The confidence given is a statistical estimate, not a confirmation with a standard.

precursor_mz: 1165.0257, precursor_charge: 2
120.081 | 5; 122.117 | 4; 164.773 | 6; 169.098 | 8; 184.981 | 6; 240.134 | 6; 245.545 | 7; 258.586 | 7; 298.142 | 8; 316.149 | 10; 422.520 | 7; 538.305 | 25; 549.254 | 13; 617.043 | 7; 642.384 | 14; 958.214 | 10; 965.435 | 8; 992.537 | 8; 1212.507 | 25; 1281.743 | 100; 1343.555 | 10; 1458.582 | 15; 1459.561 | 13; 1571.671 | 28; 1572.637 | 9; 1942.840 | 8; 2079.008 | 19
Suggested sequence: ESVLDTLLDMSC[+57.0215]SSLEGTEDK
Confidence in the match: fairly confident, 90%
Monoisotopic mass: 2328.0349 Da; Mass error: +0.8 ppm; Matched intensity: 30%; Source protein: Uncharacterized protein LOC113492339 isoform X1 (LOC113492339, A0A7E5VBF2); Species: Trichoplusia ni; Precursor neutral mass: 2328.037 Da; Order taken from the database: E1-V3, L4-L7, S11-C12, S13-E16, G17-K21
Fragment ions: 1571.671: y14, 1212.507: y11, 1458.582: y13, 549.254: y5, 1343.555: y12, 316.149: b3, 965.435: y9, 298.142: b3-H2O

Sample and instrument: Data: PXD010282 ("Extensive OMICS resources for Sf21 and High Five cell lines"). Species listed for the study: Spodoptera frugiperda and Trichoplusia ni. The sample: strain: High Five; material: cells; extract: tryptic peptides, high pH reversed-phase prefractionated; method: MaxQuant Andromeda peak list, HCD FTMS. Protease used: trypsin. Multiply charged fragments may be listed at their singly charged m/z, since the data were charge-deconvoluted.